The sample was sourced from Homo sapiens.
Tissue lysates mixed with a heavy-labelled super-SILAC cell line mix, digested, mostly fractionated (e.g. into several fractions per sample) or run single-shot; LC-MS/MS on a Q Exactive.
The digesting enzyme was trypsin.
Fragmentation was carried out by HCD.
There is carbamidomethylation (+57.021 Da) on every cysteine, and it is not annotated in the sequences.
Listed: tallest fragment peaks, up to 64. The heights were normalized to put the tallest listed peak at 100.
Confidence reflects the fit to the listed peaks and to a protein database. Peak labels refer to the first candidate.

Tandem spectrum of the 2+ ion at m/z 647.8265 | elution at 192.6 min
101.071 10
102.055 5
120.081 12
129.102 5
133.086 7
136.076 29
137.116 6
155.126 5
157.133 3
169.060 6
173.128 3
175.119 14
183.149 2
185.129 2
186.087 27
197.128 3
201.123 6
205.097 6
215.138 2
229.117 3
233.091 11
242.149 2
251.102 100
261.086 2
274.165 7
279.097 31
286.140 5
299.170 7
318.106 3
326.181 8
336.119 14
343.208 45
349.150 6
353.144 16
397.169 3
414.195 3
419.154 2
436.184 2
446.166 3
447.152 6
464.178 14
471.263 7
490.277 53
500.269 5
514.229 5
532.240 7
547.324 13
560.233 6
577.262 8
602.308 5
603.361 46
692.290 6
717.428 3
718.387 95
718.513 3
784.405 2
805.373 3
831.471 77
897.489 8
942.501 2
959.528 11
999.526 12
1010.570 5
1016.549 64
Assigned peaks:
mz,ion
175.12,y1 +R
343.21,y3 +PA
490.28,y4 +F
603.36,y5 +I
718.39,y6 +D
831.47,y7 +L
959.53,y8 +Q
1016.55,y9 +G
279.10,b2 +N(deam)Y
336.12,b3 +G
464.18,b4 +Q
577.26,b5 +L
692.29,b6 +D
805.37,b7 +I
326.18,y3-NH3
942.50,y8-NH3
471.26,y8-H2O++
999.53,y9-NH3
500.27,y9-NH3++
261.09,b2-H2O
318.11,b3-H2O
446.17,b4-H2O
447.15,b4-NH3
560.23,b5-NH3
251.10,a2
436.18,a4
186.09,internal-GQ
201.12,internal-LD-CO
229.12,internal-LD
242.15,internal-QL
299.17,internal-GQL
349.15,internal-YGQ
414.20,internal-GQLD
101.07,imm. Q
120.08,imm. F
136.08,imm. Y
Best candidate: N(deam)YGQLDIFPAR
Estimated confidence: 99%
Formula: C59H87N15O18; Share of listed intensity explained: 83%